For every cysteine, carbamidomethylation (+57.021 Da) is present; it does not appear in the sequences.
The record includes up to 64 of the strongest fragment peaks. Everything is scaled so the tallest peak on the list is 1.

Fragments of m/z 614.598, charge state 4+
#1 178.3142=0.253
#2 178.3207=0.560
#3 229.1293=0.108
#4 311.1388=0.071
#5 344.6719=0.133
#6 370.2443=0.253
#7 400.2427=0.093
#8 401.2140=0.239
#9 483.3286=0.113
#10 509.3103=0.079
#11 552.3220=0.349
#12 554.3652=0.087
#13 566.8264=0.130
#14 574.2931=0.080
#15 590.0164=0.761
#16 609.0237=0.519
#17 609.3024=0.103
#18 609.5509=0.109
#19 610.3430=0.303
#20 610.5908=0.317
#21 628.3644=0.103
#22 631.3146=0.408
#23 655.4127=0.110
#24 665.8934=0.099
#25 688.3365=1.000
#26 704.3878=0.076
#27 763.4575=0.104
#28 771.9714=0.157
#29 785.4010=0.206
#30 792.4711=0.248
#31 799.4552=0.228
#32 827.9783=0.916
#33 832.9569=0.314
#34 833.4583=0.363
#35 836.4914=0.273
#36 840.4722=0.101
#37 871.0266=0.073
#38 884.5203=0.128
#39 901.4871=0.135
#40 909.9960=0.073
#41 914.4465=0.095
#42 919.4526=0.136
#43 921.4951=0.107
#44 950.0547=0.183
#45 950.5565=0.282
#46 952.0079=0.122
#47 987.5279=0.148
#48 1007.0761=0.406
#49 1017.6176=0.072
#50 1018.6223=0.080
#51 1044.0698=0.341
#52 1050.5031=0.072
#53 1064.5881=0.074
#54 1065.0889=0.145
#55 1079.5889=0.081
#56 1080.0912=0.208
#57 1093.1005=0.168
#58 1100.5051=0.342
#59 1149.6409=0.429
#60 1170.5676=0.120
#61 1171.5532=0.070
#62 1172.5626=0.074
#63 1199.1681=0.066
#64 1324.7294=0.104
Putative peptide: LPAALATHKPDVVVIELGGNDGLR
Confidence in the match: 99%
Modified residues: none
Calculated mass: 2454.3595 Da
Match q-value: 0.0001
Residues whose order the peaks leave open: L1-A3, K9-P10, V14-I15
Explained peaks:
#1 178.3142=0.253 = none
#2 178.3207=0.560 = none
#3 229.1293=0.108 = none
#4 311.1388=0.071 = none
#5 344.6719=0.133 = y7(2+)
#6 370.2443=0.253 = c4
#7 400.2427=0.093 = none
#8 401.2140=0.239 = y8(2+)
#9 483.3286=0.113 = c5
#10 509.3103=0.079 = c10(2+)
#11 552.3220=0.349 = b16(3+)
#12 554.3652=0.087 = c6
#13 566.8264=0.130 = c11(2+)
#14 574.2931=0.080 = y5
#15 590.0164=0.761 = b17(3+)
#16 609.0237=0.519 = b18(3+)
#17 609.3024=0.103 = none
#18 609.5509=0.109 = none
#19 610.3430=0.303 = precursor-NH3(4+)
#20 610.5908=0.317 = precursor-NH3(4+) M+1
#21 628.3644=0.103 = none
#22 631.3146=0.408 = y6
#23 655.4127=0.110 = c7
#24 665.8934=0.099 = c13(2+)
#25 688.3365=1.000 = y7
#26 704.3878=0.076 = b21(3+)
#27 763.4575=0.104 = b15(2+)
#28 771.9714=0.157 = c15(2+)
#29 785.4010=0.206 = z8
#30 792.4711=0.248 = c8
#31 799.4552=0.228 = none
#32 827.9783=0.916 = b16(2+)
#33 832.9569=0.314 = z16(2+)
#34 833.4583=0.363 = z16(2+) M+1
#35 836.4914=0.273 = c16(2+)
#36 840.4722=0.101 = none
#37 871.0266=0.073 = none
#38 884.5203=0.128 = b17(2+)
#39 901.4871=0.135 = z17(2+)
#40 909.9960=0.073 = none
#41 914.4465=0.095 = z9
#42 919.4526=0.136 = none
#43 921.4951=0.107 = none
#44 950.0547=0.183 = c19(2+)
#45 950.5565=0.282 = c19(2+) M+1
#46 952.0079=0.122 = z18(2+)
#47 987.5279=0.148 = z19(2+)
#48 1007.0761=0.406 = c20(2+)
#49 1017.6176=0.072 = c10
#50 1018.6223=0.080 = c10 M+1
#51 1044.0698=0.341 = z20(2+)
#52 1050.5031=0.072 = none
#53 1064.5881=0.074 = c21(2+)
#54 1065.0889=0.145 = c21(2+) M+1
#55 1079.5889=0.081 = z21(2+)
#56 1080.0912=0.208 = none
#57 1093.1005=0.168 = c22(2+)
#58 1100.5051=0.342 = none
#59 1149.6409=0.429 = c23(2+)
#60 1170.5676=0.120 = none
#61 1171.5532=0.070 = none
#62 1172.5626=0.074 = none
#63 1199.1681=0.066 = none
#64 1324.7294=0.104 = z13

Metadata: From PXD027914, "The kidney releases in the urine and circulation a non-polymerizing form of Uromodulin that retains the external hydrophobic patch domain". Recorded for this sample: organism: Homo sapiens; method: Orbitrap Fusion Lumos, trypsin digest, EThcD. Enzymatic digestion was performed using trypsin. Ion dissociation was performed by EThcD.